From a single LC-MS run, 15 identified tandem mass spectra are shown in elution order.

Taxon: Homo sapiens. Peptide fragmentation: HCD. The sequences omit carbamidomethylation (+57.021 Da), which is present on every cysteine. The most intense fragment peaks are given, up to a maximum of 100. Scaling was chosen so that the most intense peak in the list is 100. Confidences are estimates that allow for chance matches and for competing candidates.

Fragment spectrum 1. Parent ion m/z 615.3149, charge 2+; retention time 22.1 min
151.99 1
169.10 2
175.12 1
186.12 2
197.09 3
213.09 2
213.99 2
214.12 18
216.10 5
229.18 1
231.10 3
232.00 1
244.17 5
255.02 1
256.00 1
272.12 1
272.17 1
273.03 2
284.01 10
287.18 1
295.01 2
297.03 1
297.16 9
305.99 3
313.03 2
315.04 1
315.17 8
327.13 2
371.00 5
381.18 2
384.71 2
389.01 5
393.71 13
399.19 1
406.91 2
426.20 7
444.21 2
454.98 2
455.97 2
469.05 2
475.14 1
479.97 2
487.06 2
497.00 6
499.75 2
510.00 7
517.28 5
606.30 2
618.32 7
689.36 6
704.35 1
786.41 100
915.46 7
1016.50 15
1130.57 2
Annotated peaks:
  175.12 y1
  272.17 y2
  517.28 y5
  618.32 y6
  689.36 y7
  786.41 y8
  393.71 y8^2
  915.46 y9
  1016.50 y10
  214.12 b2
  315.17 b3
  444.21 b4
  384.71 y8-H2O^2
  499.75 y10-H2O^2
  197.09 b2-NH3
  297.16 b3-H2O
  426.20 b4-H2O
  186.12 a2
  287.18 a3
  606.30 parent-H2O^2
  169.10 internal PA
  213.09 internal TE-H2O
  216.10 internal NT
  231.10 internal TE
  399.19 internal TEPA
Ranking:
1. VNTEPATSSAPR (high, 99%)
Modifications: none | Protein: Sodium/hydrogen exchanger 6 (SLC9A6, Q92581) | Protein's organism: Homo sapiens

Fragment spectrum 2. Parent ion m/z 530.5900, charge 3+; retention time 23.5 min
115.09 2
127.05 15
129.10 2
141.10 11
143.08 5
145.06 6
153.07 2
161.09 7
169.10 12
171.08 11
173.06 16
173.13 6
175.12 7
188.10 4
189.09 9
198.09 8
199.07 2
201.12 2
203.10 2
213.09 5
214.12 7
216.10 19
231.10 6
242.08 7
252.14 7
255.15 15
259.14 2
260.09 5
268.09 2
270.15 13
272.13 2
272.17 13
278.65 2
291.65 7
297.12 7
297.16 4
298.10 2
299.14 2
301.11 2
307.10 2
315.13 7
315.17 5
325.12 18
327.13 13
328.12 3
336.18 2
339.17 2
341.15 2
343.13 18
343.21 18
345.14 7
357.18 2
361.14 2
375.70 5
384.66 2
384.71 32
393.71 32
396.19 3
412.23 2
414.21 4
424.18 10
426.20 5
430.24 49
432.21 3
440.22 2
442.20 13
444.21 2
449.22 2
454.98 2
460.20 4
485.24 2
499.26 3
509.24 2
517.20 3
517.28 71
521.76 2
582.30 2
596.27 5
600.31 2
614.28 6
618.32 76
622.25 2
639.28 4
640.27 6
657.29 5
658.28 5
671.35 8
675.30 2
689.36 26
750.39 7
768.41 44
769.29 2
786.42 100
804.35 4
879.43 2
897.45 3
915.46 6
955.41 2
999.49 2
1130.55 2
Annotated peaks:
  175.12 y1
  272.17 y2
  343.21 y3
  430.24 y4
  517.28 y5
  259.14 y5^2
  618.32 y6
  689.36 y7
  786.42 y8
  393.71 y8^2
  915.46 y9
  1130.55 y11
  173.06 b2
  260.09 b3
  361.14 b4
  460.20 b5
  675.30 b7
  804.35 b8
  255.15 y2-NH3
  412.23 y4-H2O
  499.26 y5-H2O
  600.31 y6-H2O
  671.35 y7-H2O
  336.18 y7-H2O^2
  384.71 y8-H2O^2
  897.45 y9-H2O
  449.22 y9-H2O^2
  242.08 b3-H2O
  343.13 b4-H2O
  442.20 b5-H2O
  657.29 b7-H2O
  955.41 b10-NH3
  145.06 a2
  432.21 a5
  141.10 internal PA-CO
  161.09 internal ST-CO
  169.10 internal PA
  171.08 internal ST-H2O
  173.13 internal TV-CO
  188.10 internal NT-CO
  189.09 internal ST
  198.09 internal NT-H2O
  201.12 internal TV
  203.10 internal TE-CO
  213.09 internal TE-H2O
  214.12 internal VN
  216.10 internal NT
  231.10 internal TE
  252.14 internal PAT-H2O
  270.15 internal PAT
  297.16 internal TVN-H2O
  315.17 internal TVN
  327.13 internal NTE-H2O
  345.14 internal NTE
  444.21 internal VNTE
Ranking:
1. GDSTVNTEPATSSAPR (high, 99%)
Modifications: none | Protein: Sodium/hydrogen exchanger 6 (SLC9A6, Q92581) | Protein's organism: Homo sapiens

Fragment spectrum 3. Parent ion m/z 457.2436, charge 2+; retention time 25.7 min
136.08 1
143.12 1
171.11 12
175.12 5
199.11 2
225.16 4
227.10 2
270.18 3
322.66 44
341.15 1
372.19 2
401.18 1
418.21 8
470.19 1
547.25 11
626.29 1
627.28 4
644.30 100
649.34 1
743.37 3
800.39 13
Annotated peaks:
  175.12 y1
  418.21 y3
  547.25 y4
  644.30 y5
  322.66 y5^2
  743.37 y6
  372.19 y6^2
  800.39 y7
  171.11 b2
  270.18 b3
  401.18 y3-NH3
  626.29 y5-H2O
  627.28 y5-NH3
  143.12 a2
  199.11 internal PE-CO
  227.10 internal PE
  341.15 internal PEN
  470.19 internal PENE
Ranking:
1. LGVPENER (high, 99%)
Modifications: none | Protein: Sodium/hydrogen exchanger 6 (SLC9A6, Q92581) | Protein's organism: Homo sapiens

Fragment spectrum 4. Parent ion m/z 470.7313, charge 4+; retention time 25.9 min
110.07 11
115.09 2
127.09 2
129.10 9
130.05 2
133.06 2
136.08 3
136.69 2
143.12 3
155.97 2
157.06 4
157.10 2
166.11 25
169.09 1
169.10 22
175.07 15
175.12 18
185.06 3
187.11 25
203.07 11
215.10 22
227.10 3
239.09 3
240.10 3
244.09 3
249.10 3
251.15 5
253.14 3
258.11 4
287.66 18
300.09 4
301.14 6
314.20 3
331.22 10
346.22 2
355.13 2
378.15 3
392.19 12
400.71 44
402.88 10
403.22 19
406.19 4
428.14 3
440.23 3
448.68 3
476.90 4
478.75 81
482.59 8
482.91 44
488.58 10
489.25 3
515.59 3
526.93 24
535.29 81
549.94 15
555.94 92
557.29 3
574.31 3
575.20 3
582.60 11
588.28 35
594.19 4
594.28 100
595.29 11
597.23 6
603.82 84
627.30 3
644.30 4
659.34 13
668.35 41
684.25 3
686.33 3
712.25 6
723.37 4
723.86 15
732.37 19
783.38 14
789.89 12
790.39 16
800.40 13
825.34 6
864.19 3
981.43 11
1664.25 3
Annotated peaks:
  175.12 y1
  331.22 y2
  166.11 y2^2
  574.31 y4
  287.66 y4^2
  800.40 y6
  400.71 y6^2
  478.75 y8^2
  535.29 y9^2
  603.82 y10^2
  402.88 y10^3
  668.35 y11^2
  732.37 y12^2
  488.58 y12^3
  789.89 y13^2
  526.93 y13^3
  555.94 y14^3
  594.28 y15^3
  215.10 b2
  981.43 b9
  314.20 y2-NH3
  686.33 y5-NH3
  783.38 y6-NH3
  392.19 y6-NH3^2
  659.34 y11-H2O^2
  723.37 y12-H2O^2
  723.86 y12-NH3^2
  187.11 a2
  129.10 internal GV-CO
  157.10 internal GV
  175.07 internal DS-CO
  185.06 internal DS-H2O
  203.07 internal DS
  227.10 internal PE
  244.09 internal DQ
  251.15 internal HL
  258.11 internal QE
  110.07 immonium H
Ranking:
1. VDSDQEHLGVPENERR (high, 99%)
Modifications: none | Protein: Sodium/hydrogen exchanger 6 (SLC9A6, Q92581) | Protein's organism: Homo sapiens

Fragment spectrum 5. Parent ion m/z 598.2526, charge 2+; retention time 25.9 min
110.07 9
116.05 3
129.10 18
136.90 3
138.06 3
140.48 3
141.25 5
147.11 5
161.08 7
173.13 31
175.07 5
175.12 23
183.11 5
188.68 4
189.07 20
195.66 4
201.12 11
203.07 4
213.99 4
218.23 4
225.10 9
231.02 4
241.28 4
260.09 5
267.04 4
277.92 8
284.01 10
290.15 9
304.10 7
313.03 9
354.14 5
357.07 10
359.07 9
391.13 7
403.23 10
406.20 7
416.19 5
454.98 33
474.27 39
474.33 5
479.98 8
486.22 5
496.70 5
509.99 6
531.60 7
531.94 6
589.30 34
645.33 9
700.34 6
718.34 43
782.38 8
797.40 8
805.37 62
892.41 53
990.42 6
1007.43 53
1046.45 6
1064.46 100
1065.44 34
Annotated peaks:
  175.12 y1
  290.15 y2
  403.23 y3
  474.27 y4
  589.30 y5
  718.34 y6
  805.37 y7
  892.41 y8
  1007.43 y9
  1064.46 y10
  189.07 b2
  304.10 b3
  391.13 b4
  700.34 y6-H2O
  990.42 y9-NH3
  1046.45 y10-H2O
  161.08 a2
  175.07 internal SS
  203.07 internal N[Deamidated]S
  260.09 internal GN[Deamidated]S
Ranking:
1. MGN[Deamidated]SSEDALDR (high, 99%)
Modifications: deamidation on N3 | Protein: Sodium/hydrogen exchanger 6 (SLC9A6, Q92581) | Protein's organism: Homo sapiens

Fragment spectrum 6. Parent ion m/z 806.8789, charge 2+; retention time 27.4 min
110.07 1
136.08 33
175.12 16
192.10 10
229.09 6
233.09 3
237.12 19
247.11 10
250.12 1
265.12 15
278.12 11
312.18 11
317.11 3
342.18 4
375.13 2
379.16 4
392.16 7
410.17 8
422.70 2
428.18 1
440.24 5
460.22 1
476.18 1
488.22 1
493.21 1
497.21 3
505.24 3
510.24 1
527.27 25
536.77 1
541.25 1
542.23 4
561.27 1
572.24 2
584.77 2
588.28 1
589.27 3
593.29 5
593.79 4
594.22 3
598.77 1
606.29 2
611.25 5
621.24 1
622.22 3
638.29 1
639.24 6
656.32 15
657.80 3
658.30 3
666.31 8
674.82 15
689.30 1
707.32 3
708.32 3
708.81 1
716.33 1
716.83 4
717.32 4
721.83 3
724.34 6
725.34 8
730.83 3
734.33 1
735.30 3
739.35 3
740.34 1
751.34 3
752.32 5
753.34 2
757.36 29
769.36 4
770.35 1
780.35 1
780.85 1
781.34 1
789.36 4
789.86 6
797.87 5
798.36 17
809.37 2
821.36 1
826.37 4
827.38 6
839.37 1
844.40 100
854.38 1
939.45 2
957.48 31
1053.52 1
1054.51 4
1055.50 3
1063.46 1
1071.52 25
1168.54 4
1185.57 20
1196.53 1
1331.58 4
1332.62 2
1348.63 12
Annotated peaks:
  175.12 y1
  312.18 y2
  440.24 y3
  527.27 y4
  656.32 y5
  757.36 y6
  844.40 y7
  422.70 y7^2
  957.48 y8
  1071.52 y9
  1185.57 y10
  1348.63 y11
  674.82 y11^2
  725.34 y12^2
  265.12 b2
  428.18 b3
  542.23 b4
  769.36 b6
  510.24 y4-NH3
  739.35 y6-H2O
  740.34 y6-NH3
  1053.52 y9-H2O
  1168.54 y10-NH3
  584.77 y10-NH3^2
  666.31 y11-NH3^2
  716.83 y12-NH3^2
  247.11 b2-H2O
  410.17 b3-H2O
  639.24 b5-NH3
  751.34 b6-H2O
  752.32 b6-NH3
  839.37 b7-NH3
  237.12 a2
  797.87 parent-H2O^2
  798.36 parent-NH3^2
  229.09 internal NN
  250.12 internal YN-CO
  278.12 internal YN
  342.18 internal NNL
  379.16 internal TYN
  392.16 internal YNN
  505.24 internal YNNL
  110.07 immonium H
  136.08 immonium Y
Ranking:
1. YTYNNLSTESQHR (high, 99%)
Modifications: none | Protein: Sodium/hydrogen exchanger 6 (SLC9A6, Q92581) | Protein's organism: Homo sapiens

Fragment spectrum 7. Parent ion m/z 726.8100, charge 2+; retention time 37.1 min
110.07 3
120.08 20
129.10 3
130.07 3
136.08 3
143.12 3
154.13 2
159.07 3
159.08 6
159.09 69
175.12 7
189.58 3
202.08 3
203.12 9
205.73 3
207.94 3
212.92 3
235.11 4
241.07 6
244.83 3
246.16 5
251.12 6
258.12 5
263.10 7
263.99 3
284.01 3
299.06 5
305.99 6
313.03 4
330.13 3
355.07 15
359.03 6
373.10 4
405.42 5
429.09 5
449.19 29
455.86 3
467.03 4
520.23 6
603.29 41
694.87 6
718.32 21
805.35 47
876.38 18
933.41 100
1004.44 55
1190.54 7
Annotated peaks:
  175.12 y1
  246.16 y2
  603.29 y7
  718.32 y8
  805.35 y9
  876.38 y10
  933.41 y11
  1004.44 y12
  1190.54 y13
  263.10 b2
  449.19 b3
  520.23 b4
  235.11 a2
  258.12 internal WA
  120.08 immonium F
  159.09 immonium W
Ranking:
1. FDWAGASDGGGGEAR (fairly high, 90%)
Modifications: none | Protein: Sodium/hydrogen exchanger 6 (SLC9A6, Q92581) | Protein's organism: Homo sapiens

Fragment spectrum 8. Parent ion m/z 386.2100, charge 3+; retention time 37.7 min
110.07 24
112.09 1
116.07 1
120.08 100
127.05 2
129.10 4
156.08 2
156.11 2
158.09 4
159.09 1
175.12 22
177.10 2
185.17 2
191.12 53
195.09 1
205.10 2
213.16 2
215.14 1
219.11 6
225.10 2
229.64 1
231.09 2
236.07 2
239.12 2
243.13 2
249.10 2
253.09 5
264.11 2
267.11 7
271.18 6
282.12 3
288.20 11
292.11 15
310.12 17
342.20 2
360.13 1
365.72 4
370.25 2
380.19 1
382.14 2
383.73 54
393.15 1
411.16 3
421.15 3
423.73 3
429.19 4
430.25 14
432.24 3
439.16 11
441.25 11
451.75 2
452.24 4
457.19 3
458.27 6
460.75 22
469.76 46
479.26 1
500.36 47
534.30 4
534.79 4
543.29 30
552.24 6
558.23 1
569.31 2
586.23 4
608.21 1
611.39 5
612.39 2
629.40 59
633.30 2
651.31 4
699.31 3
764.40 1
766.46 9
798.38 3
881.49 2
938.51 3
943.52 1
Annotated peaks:
  175.12 y1
  288.20 y2
  500.36 y4
  629.40 y5
  766.46 y6
  383.73 y6^2
  881.49 y7
  441.25 y7^2
  938.51 y8
  469.76 y8^2
  543.29 y9^2
  219.11 b2
  158.09 y1-NH3
  271.18 y2-NH3
  370.25 y3-NH3
  611.39 y5-H2O
  432.24 y7-H2O^2
  460.75 y8-H2O^2
  191.12 a2
  177.10 internal FG-CO
  185.17 internal LV-CO
  205.10 internal FG
  213.16 internal LV
  215.14 internal EL-CO
  225.10 internal DH-CO
  239.12 internal HE-CO
  243.13 internal EL
  249.10 internal HE-H2O
  253.09 internal DH
  267.11 internal HE
  310.12 internal GDH
  342.20 internal ELV
  380.19 internal HEL
  382.14 internal DHE
  439.16 internal GDHE
  457.19 internal FGDH
  479.26 internal HELV
  110.07 immonium H
  112.09 immonium R-NH3
  120.08 immonium F
Ranking:
1. AFGDHELVIR (high, 99%)
Modifications: none | Protein: Sodium/hydrogen exchanger 6 (SLC9A6, Q92581) | Protein's organism: Homo sapiens

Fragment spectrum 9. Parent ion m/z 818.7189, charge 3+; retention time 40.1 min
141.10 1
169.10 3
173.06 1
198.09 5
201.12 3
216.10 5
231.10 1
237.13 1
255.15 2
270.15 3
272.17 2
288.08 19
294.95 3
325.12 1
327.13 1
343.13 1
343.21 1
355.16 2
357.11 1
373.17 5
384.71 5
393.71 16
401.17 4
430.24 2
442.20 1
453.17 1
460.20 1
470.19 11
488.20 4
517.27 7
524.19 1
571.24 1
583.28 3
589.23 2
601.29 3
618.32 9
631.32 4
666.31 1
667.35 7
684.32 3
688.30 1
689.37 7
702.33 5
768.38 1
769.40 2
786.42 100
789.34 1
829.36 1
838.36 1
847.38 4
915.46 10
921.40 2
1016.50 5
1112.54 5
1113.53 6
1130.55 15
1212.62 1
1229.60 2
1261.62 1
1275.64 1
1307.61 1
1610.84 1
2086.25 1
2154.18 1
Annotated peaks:
  272.17 y2
  343.21 y3
  430.24 y4
  517.27 y5
  618.32 y6
  689.37 y7
  786.42 y8
  393.71 y8^2
  915.46 y9
  1016.50 y10
  1130.55 y11
  173.06 b2
  288.08 b3
  401.17 b4
  488.20 b5
  601.29 b6
  702.33 b7
  255.15 y2-NH3
  384.71 y8-H2O^2
  1112.54 y11-H2O
  1113.53 y11-NH3
  470.19 b5-H2O
  583.28 b6-H2O
  684.32 b7-H2O
  847.38 b8-H2O
  373.17 a4
  460.20 a5
  141.10 internal PA-CO
  169.10 internal PA
  198.09 internal NT-H2O
  201.12 internal IS
  216.10 internal NT
  231.10 internal TE
  270.15 internal PAT
  442.20 internal NTEP
Ranking:
1. DGDISLTYGDSTVNTEPATSSAPR (high, 99%)
Modifications: none | Protein: Sodium/hydrogen exchanger 6 (SLC9A6, Q92581) | Protein's organism: Homo sapiens

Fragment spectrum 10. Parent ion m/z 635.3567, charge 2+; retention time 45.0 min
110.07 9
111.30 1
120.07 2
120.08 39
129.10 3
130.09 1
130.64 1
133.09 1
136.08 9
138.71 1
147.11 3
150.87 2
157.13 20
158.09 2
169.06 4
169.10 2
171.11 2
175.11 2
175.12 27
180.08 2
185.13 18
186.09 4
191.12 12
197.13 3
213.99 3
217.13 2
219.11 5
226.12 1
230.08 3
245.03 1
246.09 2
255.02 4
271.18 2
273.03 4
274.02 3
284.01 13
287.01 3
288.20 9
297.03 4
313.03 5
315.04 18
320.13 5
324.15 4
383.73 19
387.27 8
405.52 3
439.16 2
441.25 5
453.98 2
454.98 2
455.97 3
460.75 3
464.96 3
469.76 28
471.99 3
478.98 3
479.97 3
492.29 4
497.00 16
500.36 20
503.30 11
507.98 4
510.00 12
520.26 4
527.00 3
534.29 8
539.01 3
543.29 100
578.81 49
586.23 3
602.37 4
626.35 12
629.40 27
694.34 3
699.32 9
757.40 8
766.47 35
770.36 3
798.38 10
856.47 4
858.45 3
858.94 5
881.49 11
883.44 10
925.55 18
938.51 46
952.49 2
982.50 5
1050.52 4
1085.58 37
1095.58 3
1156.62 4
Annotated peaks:
  175.12 y1
  288.20 y2
  387.27 y3
  500.36 y4
  629.40 y5
  766.47 y6
  383.73 y6^2
  881.49 y7
  441.25 y7^2
  938.51 y8
  469.76 y8^2
  1085.58 y9
  543.29 y9^2
  1156.62 y10
  578.81 y10^2
  185.13 b2
  770.36 b7
  883.44 b8
  982.50 b9
  1095.58 b10
  158.09 y1-NH3
  271.18 y2-NH3
  460.75 y8-H2O^2
  534.29 y9-H2O^2
  157.13 a2
  626.35 parent-H2O^2
  191.12 internal AF-CO
  219.11 internal AF
  320.13 internal FGD
  439.16 internal GDHE
  110.07 immonium H
  120.08 immonium F
Ranking:
1. LAFGDHELVIR (high, 99%)
Modifications: none | Protein: Sodium/hydrogen exchanger 6 (SLC9A6, Q92581) | Protein's organism: Homo sapiens

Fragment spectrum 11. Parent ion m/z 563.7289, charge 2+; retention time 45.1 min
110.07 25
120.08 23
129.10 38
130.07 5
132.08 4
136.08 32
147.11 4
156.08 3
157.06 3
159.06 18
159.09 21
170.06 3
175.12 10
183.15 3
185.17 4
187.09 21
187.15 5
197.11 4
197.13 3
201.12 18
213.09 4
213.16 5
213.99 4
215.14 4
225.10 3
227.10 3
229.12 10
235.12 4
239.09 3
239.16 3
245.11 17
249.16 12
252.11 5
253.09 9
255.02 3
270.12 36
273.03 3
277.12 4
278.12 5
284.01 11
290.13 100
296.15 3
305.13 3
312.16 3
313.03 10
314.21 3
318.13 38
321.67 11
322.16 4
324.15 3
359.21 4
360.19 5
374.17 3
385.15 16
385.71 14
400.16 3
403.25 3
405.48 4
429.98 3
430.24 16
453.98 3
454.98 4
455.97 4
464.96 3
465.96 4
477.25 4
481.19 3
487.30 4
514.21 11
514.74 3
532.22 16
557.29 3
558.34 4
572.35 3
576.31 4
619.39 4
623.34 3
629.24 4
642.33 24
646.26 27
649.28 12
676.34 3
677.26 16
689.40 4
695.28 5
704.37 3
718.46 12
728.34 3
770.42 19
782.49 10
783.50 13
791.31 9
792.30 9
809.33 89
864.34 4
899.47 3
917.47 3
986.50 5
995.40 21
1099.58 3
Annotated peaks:
  270.12 y2
  385.15 y3
  532.22 y4
  646.26 y5
  809.33 y6
  995.40 y7
  318.13 b2
  481.19 b3
  252.11 y2-H2O
  253.09 y2-NH3
  514.21 y4-H2O
  629.24 y5-NH3
  791.31 y6-H2O
  792.30 y6-NH3
  290.13 a2
  278.12 internal YN
  400.16 internal FDH
  110.07 immonium H
  120.08 immonium F
  136.08 immonium Y
  159.09 immonium W
Ranking:
1. MWYNFDHN (high, 99%)
Modifications: none | Protein: Sodium/hydrogen exchanger 6 (SLC9A6, Q92581) | Protein's organism: Homo sapiens

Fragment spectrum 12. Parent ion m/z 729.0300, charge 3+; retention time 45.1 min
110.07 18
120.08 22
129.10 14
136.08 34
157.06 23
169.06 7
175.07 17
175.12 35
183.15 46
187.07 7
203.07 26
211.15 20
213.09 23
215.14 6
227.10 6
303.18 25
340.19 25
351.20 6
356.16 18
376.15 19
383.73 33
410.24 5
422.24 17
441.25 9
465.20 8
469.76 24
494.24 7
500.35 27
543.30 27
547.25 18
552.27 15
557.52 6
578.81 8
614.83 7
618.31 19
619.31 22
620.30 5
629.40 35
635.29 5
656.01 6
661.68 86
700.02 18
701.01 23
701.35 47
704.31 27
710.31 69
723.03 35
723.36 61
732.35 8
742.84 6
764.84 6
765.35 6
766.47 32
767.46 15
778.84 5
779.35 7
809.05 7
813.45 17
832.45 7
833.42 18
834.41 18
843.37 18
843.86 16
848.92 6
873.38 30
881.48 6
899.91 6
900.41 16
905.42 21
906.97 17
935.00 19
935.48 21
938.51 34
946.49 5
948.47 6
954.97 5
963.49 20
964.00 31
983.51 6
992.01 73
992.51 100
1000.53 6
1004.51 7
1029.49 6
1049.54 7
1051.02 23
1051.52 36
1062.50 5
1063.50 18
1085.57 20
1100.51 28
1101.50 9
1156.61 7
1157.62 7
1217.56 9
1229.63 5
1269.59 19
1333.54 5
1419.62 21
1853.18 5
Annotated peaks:
  175.12 y1
  500.35 y4
  629.40 y5
  766.47 y6
  383.73 y6^2
  881.48 y7
  441.25 y7^2
  938.51 y8
  469.76 y8^2
  1085.57 y9
  543.30 y9^2
  1156.61 y10
  578.81 y10^2
  1049.54 y18^2
  1029.49 b9
  1100.51 b10
  1419.62 b13
  710.31 b13^2
  778.84 b14^2
  843.37 b15^2
  899.91 b16^2
  723.03 parent-H2O^3
  723.36 parent-NH3^3
  110.07 immonium H
  120.08 immonium F
  779.35 b14^2+i
  1157.62 y10+i
Ranking:
1. SEDALDRELAFGDHELVIR (fairly high, 85%)
2. SDEALDRELAFGDHELVIR (very low, 5%)
Modifications: none | Protein: Sodium/hydrogen exchanger 6 (SLC9A6, Q92581) | Protein's organism: Homo sapiens

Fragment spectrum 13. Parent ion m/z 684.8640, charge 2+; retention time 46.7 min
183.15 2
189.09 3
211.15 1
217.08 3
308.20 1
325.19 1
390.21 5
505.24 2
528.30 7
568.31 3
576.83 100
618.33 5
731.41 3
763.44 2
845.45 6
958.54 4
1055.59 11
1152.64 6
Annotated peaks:
  390.21 y3
  505.24 y4
  618.33 y5
  731.41 y6
  845.45 y7
  958.54 y8
  1055.59 y9
  528.30 y9^2
  1152.64 y10
  576.83 y10^2
  217.08 b2
  568.31 y10-NH3^2
  189.09 a2
  183.15 internal PL-CO
  211.15 internal PL
  308.20 internal PPL
  325.19 internal PLN
Ranking:
1. SEPPLNLLDNTR (high, 99%)
Modifications: none | Protein: Sodium/hydrogen exchanger 6 (SLC9A6, Q92581) | Protein's organism: Homo sapiens

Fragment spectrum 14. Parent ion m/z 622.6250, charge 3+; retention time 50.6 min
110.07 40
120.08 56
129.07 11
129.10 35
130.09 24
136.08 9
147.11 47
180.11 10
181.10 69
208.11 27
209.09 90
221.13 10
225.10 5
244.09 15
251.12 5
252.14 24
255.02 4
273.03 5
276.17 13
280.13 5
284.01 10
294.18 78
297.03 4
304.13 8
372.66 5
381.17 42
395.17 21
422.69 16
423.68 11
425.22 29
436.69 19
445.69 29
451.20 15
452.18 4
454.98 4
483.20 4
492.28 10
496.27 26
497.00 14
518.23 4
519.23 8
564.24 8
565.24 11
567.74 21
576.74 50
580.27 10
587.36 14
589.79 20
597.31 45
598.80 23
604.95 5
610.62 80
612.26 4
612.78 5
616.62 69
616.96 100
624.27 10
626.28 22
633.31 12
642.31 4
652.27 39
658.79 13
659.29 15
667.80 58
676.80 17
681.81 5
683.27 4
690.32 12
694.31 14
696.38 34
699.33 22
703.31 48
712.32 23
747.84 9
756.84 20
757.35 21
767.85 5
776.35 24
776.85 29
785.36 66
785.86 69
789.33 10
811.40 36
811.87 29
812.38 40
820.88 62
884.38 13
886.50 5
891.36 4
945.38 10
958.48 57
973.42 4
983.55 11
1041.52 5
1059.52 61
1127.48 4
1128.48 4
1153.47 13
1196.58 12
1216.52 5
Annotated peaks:
  147.11 y1
  294.18 y2
  425.22 y3
  496.27 y4
  597.31 y5
  696.38 y6
  811.40 y7
  958.48 y8
  1059.52 y9
  1196.58 y10
  598.80 y10^2
  642.31 y11^2
  699.33 y12^2
  756.84 y13^2
  785.36 y14^2
  820.88 y15^2
  129.10 y1-H2O
  130.09 y1-NH3
  276.17 y2-H2O
  1041.52 y9-H2O
  589.79 y10-H2O^2
  633.31 y11-H2O^2
  747.84 y13-H2O^2
  776.35 y14-H2O^2
  776.85 y14-NH3^2
  811.87 y15-H2O^2
  208.11 b2-H2O
  209.09 b2-NH3
  280.13 b3-NH3
  451.20 b5-H2O
  452.18 b5-NH3
  565.24 b6-H2O
  652.27 b7-H2O
  789.33 b8-H2O
  395.17 b8-H2O^2
  891.36 b9-NH3
  445.69 b9-H2O^2
  519.23 b10-H2O^2
  1153.47 b11-NH3
  576.74 b11-H2O^2
  626.28 b12-H2O^2
  676.80 b13-H2O^2
  712.32 b14-H2O^2
  616.62 parent-H2O^3
  129.07 internal AG
  225.10 internal SH
  244.09 internal AGD
  304.13 internal TAM
  110.07 immonium H
  120.08 immonium F
  616.96 parent-H2O^3+i
  785.86 y14^2+i
Ranking:
1. QPAGDNSHTFDVTAMFK (high, 99%)
Modifications: none | Protein: Sodium/hydrogen exchanger 6 (SLC9A6, Q92581) | Protein's organism: Homo sapiens

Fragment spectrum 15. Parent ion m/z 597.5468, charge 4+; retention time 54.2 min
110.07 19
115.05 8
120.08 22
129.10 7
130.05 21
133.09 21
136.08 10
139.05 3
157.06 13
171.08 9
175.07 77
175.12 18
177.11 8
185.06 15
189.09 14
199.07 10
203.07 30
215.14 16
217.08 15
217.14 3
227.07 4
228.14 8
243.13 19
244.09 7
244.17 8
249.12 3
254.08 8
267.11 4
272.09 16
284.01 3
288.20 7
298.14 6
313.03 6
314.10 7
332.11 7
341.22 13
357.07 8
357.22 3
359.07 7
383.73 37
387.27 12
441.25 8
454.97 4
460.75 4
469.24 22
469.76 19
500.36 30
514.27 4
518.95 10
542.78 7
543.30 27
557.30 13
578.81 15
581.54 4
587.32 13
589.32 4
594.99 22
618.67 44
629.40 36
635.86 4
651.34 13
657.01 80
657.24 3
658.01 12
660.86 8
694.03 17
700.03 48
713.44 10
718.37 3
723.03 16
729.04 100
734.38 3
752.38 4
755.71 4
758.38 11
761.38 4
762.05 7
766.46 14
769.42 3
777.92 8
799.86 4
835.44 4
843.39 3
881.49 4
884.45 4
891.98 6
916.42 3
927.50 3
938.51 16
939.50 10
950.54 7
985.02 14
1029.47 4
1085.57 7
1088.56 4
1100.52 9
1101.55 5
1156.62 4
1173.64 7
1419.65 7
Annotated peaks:
  175.12 y1
  288.20 y2
  387.27 y3
  500.36 y4
  629.40 y5
  766.46 y6
  383.73 y6^2
  881.49 y7
  441.25 y7^2
  938.51 y8
  469.76 y8^2
  1085.57 y9
  543.30 y9^2
  1156.62 y10
  578.81 y10^2
  777.92 y13^2
  518.95 y13^3
  835.44 y14^2
  557.30 y14^3
  891.98 y15^2
  594.99 y15^3
  927.50 y16^2
  618.67 y16^3
  985.02 y17^2
  657.01 y17^3
  700.03 y18^3
  729.04 y19^3
  203.07 b2
  460.75 y8-H2O^2
  769.42 y13-NH3^2
  185.06 b2-H2O
  272.09 b3-H2O
  175.07 a2
  189.09 internal SE-CO
  199.07 internal SE-H2O
  215.14 internal EL-CO
  217.08 internal SE
  243.13 internal EL
  267.11 internal HE
  314.10 internal SED-H2O
  332.11 internal SED
  514.27 internal LDRE
  110.07 immonium H
  120.08 immonium F
Ranking:
1. N[Deamidated]SSEDALDRELAFGDHELVIR (high, 99%)
Modifications: deamidation on N1 | Protein: Sodium/hydrogen exchanger 6 (SLC9A6, Q92581) | Protein's organism: Homo sapiens